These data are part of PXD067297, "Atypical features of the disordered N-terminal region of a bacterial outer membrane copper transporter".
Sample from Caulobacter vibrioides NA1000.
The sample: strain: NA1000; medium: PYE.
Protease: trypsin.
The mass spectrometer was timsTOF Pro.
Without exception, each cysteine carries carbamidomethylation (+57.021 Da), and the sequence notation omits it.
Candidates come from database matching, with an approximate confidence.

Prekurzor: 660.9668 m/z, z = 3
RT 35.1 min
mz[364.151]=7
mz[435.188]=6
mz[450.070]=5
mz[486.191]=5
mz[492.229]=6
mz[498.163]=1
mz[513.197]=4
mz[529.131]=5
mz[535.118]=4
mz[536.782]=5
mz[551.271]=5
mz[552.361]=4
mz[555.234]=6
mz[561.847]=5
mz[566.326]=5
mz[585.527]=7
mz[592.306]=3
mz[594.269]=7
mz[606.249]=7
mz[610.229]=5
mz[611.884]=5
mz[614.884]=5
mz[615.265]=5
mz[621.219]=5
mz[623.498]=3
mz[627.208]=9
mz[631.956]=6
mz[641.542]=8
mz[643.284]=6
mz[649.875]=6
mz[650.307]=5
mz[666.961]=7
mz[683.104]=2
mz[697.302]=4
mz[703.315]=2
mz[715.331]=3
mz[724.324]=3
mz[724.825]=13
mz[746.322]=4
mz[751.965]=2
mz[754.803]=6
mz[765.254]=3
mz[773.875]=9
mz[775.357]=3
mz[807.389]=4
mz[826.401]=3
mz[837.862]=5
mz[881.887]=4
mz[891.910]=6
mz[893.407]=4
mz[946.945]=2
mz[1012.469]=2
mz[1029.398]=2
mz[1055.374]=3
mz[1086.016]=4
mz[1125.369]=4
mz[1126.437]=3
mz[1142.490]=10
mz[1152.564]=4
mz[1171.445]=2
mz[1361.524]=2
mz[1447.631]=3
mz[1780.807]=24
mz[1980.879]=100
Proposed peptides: not identified